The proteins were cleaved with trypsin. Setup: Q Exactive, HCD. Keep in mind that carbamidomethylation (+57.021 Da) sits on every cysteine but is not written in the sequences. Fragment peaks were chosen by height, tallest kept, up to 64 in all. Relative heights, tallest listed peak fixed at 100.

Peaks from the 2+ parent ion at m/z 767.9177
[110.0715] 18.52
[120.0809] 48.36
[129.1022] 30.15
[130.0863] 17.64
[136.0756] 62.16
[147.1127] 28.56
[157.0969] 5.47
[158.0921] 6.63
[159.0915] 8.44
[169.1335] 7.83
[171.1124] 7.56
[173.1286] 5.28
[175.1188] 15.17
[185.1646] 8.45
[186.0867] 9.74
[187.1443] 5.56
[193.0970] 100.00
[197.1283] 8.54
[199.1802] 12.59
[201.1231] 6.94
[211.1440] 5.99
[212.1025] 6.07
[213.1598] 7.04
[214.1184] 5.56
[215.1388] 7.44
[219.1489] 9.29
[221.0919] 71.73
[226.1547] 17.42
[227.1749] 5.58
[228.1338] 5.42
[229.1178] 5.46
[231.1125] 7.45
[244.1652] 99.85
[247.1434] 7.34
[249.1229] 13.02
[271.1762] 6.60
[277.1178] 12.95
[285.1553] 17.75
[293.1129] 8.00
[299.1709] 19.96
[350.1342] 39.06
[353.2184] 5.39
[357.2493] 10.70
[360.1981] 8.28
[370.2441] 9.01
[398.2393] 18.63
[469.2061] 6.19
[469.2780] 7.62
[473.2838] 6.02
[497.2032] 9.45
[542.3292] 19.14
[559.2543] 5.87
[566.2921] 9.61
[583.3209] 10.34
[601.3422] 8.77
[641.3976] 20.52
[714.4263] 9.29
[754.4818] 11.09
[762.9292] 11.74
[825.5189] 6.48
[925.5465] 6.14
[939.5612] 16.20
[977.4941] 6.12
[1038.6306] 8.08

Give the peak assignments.
y1 (147.1127), y2 (244.1652), y3 (357.2493), y6 (542.3292), y7 (641.3976), y8 (754.4818), y9 (825.5189), y10 (939.5612), y11 (1038.6306), b2 (221.0919), b3 (350.1342), b4 (497.2032), y1-18 (129.1022), y1-17 (130.0863), y2-18 (226.1547), a2 (193.0970), a4 (469.2061), internal-VG (157.0969), internal-NA-28 (158.0921), internal-IV-28 (185.1646), internal-NA (186.0867), internal-IP (211.1440), internal-IV (213.1598), internal-VN (214.1184), internal-FV-28 (219.1489), internal-FV (247.1434), internal-EF-28 (249.1229), internal-EF (277.1178), internal-VNA (285.1553), internal-YE (293.1129), internal-NAI (299.1709), internal-VNAI (398.2393), immonium F (120.0809), immonium Y (136.0756)

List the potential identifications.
{"GYEFVNAIVGGAIPK": "99%"}

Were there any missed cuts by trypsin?
It has none.

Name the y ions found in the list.
y1, y2, y3, y6, y7, y8, y9, y10 and y11.

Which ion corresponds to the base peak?
That peak, m/z 193.0970, is a2: the first 2 residues (GY), charge 1+, minus CO.